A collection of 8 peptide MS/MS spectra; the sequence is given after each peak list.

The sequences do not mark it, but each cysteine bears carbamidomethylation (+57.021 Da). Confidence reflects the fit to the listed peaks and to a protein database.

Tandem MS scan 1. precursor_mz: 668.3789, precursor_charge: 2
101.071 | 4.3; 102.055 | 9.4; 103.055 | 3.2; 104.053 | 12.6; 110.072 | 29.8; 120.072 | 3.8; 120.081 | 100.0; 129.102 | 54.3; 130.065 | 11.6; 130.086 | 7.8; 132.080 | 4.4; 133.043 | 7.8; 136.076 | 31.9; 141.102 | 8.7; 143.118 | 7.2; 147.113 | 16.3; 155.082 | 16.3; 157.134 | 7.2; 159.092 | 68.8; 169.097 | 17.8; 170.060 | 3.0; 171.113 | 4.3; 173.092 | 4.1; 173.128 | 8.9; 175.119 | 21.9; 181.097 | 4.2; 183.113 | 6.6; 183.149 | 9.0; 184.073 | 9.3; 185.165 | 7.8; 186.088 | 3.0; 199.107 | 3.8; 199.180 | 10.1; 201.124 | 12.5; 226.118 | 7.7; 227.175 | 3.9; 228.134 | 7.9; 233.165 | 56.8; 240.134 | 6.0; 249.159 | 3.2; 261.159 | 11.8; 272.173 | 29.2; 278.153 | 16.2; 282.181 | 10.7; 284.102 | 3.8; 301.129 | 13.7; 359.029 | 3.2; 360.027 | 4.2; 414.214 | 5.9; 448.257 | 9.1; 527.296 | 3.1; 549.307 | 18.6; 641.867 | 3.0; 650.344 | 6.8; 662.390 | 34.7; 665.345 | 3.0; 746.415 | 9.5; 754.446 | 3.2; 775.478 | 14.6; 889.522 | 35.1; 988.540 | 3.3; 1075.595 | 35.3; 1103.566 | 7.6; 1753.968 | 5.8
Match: FLWNIITGIMK, probability 99%
Modified residues: none
Theoretical neutral mass: 1334.7421 Da
Mass error: +0.9 ppm
Explained intensity: 60%
Bonds covered: 8 of 10
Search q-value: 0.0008
Order not fixed by the main ion series: F1-L2, G8-I9
Marked peaks:
ion	m/z
Imm-F	120.081
Imm-W	159.092
a2	233.165
y1-18	129.102
y9	1075.595
y8	889.522
y6	662.390
y5	549.307
y1	147.113
y2	278.153
y7	775.478
internal WN	301.129
Imm-M	104.053
b2	261.159
internal II-28	199.180
y4	448.257
internal NI	228.134
y1-17	130.086
internal GI-28	143.118
internal LWN	414.214
internal GI	171.113
internal II	227.175
internal LWNI	527.296

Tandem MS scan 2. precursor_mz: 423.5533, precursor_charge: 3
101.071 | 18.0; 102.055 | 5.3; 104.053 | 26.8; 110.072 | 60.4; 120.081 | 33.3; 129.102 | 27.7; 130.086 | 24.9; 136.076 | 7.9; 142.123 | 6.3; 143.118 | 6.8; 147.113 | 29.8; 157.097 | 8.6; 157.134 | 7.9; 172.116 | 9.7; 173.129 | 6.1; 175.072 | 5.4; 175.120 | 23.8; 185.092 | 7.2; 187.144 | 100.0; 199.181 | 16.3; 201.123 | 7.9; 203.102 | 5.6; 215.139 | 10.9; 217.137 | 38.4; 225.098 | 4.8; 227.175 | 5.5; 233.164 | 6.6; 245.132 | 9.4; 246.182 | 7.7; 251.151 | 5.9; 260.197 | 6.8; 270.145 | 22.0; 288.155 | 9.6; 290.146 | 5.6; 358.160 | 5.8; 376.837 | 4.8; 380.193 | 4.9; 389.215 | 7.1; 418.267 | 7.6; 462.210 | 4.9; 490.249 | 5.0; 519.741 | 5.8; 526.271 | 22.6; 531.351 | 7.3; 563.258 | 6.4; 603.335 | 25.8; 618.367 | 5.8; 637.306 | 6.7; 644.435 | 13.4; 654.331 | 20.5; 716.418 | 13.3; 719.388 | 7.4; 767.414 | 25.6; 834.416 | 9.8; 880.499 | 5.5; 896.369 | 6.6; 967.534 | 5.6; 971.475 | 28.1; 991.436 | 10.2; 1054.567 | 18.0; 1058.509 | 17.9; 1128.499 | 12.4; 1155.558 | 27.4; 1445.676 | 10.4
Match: IPSHDWCLIK, probability 99%
Modified residues: only the fixed ones
Theoretical neutral mass: 1267.6383 Da
Mass error: -0.2 ppm
Explained intensity: 38%
Bonds covered: 8 of 9
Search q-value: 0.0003
Order not fixed by the main ion series: W6-C7
Marked peaks:
ion	m/z
y3^2	187.144
Imm-H	110.072
y1	147.113
y7	971.475
y1-18	129.102
y9	1155.558
y1-17	130.086
y8	1058.509
b8-18	991.436
y6	834.416
y5	719.388
y2	260.197
b7	896.369

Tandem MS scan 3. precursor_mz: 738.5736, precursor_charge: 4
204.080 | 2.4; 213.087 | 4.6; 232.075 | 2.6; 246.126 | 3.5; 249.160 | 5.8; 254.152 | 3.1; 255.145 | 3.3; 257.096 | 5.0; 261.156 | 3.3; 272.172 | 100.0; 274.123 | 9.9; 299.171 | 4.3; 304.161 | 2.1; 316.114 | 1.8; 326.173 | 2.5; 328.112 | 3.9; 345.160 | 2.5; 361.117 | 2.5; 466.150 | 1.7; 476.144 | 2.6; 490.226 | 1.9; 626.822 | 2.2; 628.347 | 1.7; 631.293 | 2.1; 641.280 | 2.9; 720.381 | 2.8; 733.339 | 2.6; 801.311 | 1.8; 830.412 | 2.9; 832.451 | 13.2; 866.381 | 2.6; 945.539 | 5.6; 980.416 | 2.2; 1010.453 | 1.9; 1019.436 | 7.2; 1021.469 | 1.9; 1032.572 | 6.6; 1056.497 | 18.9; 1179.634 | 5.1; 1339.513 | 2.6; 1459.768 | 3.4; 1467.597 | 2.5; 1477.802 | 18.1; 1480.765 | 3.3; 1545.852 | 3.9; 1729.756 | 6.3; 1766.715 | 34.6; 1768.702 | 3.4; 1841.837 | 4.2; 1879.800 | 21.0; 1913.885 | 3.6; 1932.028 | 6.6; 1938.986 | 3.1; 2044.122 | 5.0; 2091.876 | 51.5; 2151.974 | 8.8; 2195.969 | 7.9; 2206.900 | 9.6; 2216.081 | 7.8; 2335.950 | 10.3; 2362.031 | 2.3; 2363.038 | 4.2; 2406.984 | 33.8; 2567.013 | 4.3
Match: LCAEDPDLPSDKDEDDAYMIDRDPR, probability 90%
Modified residues: only the fixed ones
Theoretical neutral mass: 2950.2597 Da
Mass error: +1.9 ppm
Explained intensity: 28%
Bonds covered: 6 of 24
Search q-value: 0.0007
Order not fixed by the main ion series: L1-C2, E4-D5, P6-D7, P9-D23, P24-R25
Marked peaks:
ion	m/z
y2	272.172
b2	274.123
y17^2	1019.436
y20	2363.038
internal DPD	328.112
a2	246.126
y2-17	255.145
internal CAED	476.144
internal PDL	326.173
b3	345.160
internal CAE	361.117
b7	801.311
internal AED	316.114

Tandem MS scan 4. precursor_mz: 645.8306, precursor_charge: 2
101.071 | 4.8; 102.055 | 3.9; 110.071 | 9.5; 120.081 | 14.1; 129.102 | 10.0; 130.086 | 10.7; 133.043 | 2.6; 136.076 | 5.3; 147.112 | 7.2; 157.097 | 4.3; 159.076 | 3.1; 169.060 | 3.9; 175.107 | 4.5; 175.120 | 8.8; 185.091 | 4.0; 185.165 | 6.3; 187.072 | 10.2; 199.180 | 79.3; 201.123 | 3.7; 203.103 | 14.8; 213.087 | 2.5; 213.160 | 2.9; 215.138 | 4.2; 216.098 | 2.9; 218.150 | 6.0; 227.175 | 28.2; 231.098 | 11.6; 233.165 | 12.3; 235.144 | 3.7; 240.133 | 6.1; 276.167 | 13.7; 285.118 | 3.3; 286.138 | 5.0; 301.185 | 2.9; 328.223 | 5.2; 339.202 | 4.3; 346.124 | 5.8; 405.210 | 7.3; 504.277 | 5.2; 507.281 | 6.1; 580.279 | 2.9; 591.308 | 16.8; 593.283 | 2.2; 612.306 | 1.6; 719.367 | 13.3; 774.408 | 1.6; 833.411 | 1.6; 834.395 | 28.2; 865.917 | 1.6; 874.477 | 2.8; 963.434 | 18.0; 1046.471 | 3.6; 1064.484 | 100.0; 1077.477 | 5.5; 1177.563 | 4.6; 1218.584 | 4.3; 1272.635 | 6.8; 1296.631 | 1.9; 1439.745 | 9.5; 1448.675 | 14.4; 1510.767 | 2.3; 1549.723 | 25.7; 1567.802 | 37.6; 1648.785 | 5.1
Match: IITEDQSVETR, probability 99%
Modified residues: none
Theoretical neutral mass: 1289.6463 Da
Mass error: +0.3 ppm
Explained intensity: 58%
Bonds covered: 10 of 10
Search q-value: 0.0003
Order not fixed by the main ion series: none
Marked peaks:
ion	m/z
y9	1064.484
a2	199.180
y7	834.395
b2	227.175
y8	963.434
y5	591.308
internal TE-28	203.103
y2	276.167
y6	719.367
internal TE	231.098
y1	175.120
y3	405.210
internal TED	346.124
b3	328.223
y4	504.277
Imm-Q	101.071
y10	1177.563
internal IT	215.138
Imm-E	102.055
y9-18	1046.471
internal QS	216.098
y10-18^2	580.279
internal TE-18	213.087

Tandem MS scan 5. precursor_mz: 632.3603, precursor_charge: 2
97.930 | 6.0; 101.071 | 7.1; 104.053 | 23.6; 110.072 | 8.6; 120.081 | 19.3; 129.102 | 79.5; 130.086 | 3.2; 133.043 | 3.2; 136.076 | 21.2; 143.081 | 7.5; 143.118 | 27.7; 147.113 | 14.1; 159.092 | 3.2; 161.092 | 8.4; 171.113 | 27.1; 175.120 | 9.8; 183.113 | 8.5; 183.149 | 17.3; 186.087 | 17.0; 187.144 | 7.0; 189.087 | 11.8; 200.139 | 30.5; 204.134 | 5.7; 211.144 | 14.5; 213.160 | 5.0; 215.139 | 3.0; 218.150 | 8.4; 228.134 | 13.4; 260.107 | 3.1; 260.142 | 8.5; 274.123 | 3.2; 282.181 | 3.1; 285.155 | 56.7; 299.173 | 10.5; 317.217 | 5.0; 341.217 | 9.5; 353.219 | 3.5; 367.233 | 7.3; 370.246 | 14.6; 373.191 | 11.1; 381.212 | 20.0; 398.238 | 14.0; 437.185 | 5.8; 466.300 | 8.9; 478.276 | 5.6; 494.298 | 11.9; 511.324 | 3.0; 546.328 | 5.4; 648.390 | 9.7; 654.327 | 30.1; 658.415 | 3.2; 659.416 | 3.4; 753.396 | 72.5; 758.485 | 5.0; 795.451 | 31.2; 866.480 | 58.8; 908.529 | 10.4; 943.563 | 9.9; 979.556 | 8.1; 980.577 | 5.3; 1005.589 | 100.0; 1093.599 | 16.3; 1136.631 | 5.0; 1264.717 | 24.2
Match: VANLLVCLYAK, probability 99%
Modified residues: only the fixed ones
Theoretical neutral mass: 1262.7057 Da
Mass error: +0.3 ppm
Explained intensity: 55%
Bonds covered: 9 of 10
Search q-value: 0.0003
Order not fixed by the main ion series: V1-A2
Marked peaks:
ion	m/z
y1-18	129.102
y6	753.396
y7	866.480
b3	285.155
y2-18	200.139
y5	654.327
a2	143.118
b2	171.113
Imm-Y	136.076
y3	381.212
y9	1093.599
a4	370.246
y1	147.113
b4	398.238
y4	494.298
internal LVC	373.191
internal ANL	299.173
internal NLL	341.217
y2	218.150
y8	979.556
internal CLY	437.185
y1-17	130.086
Imm-C(cam)	133.043
b5	511.324

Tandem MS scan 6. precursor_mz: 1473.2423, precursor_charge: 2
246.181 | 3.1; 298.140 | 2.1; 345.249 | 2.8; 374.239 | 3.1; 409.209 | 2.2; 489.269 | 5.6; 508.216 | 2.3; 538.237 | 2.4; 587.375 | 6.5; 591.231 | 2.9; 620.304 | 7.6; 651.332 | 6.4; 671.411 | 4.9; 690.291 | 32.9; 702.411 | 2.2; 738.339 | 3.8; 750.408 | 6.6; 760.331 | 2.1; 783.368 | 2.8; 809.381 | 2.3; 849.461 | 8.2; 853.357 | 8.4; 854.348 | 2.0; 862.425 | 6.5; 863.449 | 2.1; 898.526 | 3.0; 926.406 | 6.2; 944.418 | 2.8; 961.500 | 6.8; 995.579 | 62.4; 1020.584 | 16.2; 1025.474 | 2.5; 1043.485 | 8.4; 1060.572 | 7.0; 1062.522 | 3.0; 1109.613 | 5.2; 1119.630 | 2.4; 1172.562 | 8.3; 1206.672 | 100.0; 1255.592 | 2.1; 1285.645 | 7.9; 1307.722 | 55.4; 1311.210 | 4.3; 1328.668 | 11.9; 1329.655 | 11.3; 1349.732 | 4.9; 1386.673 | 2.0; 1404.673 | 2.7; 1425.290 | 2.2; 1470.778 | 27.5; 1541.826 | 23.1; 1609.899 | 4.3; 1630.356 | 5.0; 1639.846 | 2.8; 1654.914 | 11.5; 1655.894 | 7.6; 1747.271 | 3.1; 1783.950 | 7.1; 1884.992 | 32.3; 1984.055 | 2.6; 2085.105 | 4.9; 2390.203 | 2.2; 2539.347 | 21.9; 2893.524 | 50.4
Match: AYASYGFTTVTELAYTPNPPVDEIVVK, probability 99%
Modified residues: none
Theoretical neutral mass: 2944.4746 Da
Mass error: -1.5 ppm
Explained intensity: 57%
Bonds covered: 17 of 26
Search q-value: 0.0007
Order not fixed by the main ion series: A1-F7, P20-V21, E23-I24, V26-K27
Marked peaks:
ion	m/z
y11	1206.672
y9	995.579
y12	1307.722
y17	1884.992
y13	1470.778
y14	1541.826
y15	1654.914
b10-18	1043.485
internal PNPPVD	620.304
y16	1783.950
y5	587.375
internal PPVDEI	651.332
y10	1109.613
y19	2085.105
y2	246.181
y8	898.526
y3	345.249
b9-18	944.418
b13	1404.673
y18	1984.055
b5-18	538.237
y6	702.411
internal PPVD	409.209
b7	760.331
b13-18	1386.673

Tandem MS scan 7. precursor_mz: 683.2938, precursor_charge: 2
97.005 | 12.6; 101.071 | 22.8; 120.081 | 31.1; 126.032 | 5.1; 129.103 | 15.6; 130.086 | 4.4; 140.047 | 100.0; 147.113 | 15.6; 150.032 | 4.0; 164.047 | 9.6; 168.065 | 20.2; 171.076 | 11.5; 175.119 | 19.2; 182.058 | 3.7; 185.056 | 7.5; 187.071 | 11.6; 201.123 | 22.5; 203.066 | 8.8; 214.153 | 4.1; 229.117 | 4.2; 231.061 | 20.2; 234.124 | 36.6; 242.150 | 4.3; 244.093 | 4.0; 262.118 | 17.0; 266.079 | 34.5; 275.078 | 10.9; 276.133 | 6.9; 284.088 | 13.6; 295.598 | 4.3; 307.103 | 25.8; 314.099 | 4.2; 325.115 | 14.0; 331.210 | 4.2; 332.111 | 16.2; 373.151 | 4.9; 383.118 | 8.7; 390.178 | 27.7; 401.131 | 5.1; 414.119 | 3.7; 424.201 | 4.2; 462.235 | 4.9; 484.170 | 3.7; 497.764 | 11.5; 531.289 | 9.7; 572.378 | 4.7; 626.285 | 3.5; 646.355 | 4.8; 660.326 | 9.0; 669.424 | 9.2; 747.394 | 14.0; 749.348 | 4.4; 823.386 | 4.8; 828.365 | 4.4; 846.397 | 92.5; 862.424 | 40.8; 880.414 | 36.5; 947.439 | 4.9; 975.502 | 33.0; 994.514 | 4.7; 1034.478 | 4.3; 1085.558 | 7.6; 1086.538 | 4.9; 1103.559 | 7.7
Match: DDTSTPGTEWEK, probability 99%
Modified residues: none
Theoretical neutral mass: 1364.5732 Da
Mass error: -0.1 ppm
Explained intensity: 22%
Bonds covered: 7 of 11
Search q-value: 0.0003
Order not fixed by the main ion series: G7-E9, W10-E11
Marked peaks:
ion	m/z
y7	846.397
b2	231.061
b3	332.111
y1-18	129.103
y1	147.113
a2	203.066
b4-18	401.131
y3	462.235
y8	947.439
y6	749.348
y1-17	130.086
y9	1034.478
b3-18	314.099

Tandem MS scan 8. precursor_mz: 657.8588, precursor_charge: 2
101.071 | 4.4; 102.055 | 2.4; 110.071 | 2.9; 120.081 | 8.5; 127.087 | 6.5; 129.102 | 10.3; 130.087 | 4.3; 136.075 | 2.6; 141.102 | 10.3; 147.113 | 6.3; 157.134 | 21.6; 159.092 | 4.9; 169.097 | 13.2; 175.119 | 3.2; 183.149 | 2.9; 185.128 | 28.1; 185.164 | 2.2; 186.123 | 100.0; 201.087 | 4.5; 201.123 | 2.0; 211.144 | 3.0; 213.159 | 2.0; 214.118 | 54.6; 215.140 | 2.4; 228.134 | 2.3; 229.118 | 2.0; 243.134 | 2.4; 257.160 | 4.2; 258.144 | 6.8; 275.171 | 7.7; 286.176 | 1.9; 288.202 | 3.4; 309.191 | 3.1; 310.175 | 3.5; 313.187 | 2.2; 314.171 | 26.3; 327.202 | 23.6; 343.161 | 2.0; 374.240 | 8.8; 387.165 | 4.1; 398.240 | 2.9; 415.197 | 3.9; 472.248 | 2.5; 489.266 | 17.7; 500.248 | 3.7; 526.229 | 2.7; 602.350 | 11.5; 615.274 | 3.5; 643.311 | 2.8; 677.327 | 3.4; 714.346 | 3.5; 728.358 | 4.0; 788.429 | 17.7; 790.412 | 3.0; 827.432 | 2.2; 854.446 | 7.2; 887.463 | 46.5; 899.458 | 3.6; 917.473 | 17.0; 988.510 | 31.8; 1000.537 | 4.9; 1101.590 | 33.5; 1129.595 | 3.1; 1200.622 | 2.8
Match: NVLAEWLDVQK, probability 99%
Modified residues: none
Theoretical neutral mass: 1313.6980 Da
Mass error: +3.9 ppm
Explained intensity: 75%
Bonds covered: 9 of 10
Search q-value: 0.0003
Order not fixed by the main ion series: N1-V2
Marked peaks:
ion	m/z
a2	186.123
b2	214.118
y9	1101.590
y8	988.510
internal LA	185.128
internal LAE	314.171
b3	327.202
internal LA-28	157.134
y4	489.266
y6	788.429
y7	917.473
y5	602.350
y1-18	129.102
y3	374.240
y2	275.171
y2-17	258.144
y1	147.113
Imm-W	159.092
internal AE	201.087
Imm-Q	101.071
y1-17	130.087
y2-18	257.160
internal AEW	387.165
internal WLD	415.197
internal LAEW	500.248
y7-18	899.458
b3-17	310.175
b3-18	309.191
b4	398.240
Imm-E	102.055
internal VQ	228.134
internal VL-28	185.164
internal LD	229.118
internal DVQ	343.161
internal LD-28	201.123
internal VL	213.159

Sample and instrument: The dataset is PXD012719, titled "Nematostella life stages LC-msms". Species sampled: Nematostella vectensis. Enzyme: trypsin. Tandem mass spectra were obtained on Q Exactive. Where isotope peaks gave a fragment's charge, it was converted to its singly charged m/z.